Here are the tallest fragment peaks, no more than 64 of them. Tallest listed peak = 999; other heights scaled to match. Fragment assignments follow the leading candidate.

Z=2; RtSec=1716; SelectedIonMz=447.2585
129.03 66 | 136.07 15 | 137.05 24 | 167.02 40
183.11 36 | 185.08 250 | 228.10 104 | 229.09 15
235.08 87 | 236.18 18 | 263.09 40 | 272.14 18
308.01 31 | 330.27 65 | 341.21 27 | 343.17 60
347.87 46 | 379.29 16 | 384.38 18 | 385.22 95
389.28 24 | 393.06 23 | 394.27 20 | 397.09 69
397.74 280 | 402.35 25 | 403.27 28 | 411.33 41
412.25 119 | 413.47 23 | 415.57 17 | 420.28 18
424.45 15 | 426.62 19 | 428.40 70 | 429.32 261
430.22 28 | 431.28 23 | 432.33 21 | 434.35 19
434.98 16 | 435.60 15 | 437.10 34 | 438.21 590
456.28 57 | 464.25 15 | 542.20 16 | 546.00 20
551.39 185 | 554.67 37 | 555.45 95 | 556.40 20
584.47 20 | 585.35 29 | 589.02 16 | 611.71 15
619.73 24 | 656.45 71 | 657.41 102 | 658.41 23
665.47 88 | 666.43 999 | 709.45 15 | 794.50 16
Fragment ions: 185.08 y_1 +R[+10.0083], 551.39 y_4 +LR[+10.0083]S, 666.43 y_5 +D, 228.10 b_2 +LN, 343.17 b_3 +D, 456.28 b_4 +L
Proposed peptide: LNDLR[+10.0083]SR[+10.0083]
Reliability: 0.35
Measured neutral mass: 892.502 Da

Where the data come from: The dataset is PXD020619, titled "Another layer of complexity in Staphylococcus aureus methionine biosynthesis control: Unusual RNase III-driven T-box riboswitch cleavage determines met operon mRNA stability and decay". This sample is of Staphylococcus aureus subsp. aureus str. Newman origin. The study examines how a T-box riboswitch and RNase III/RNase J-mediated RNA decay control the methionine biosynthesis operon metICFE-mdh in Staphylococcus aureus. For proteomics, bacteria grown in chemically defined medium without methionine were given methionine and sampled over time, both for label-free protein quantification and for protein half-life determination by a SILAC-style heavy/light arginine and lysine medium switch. The peptides come from proteins digested with trypsin. The spectra were recorded with CID fragmentation. The fragment scans are low resolution (about ±0.5 m/z).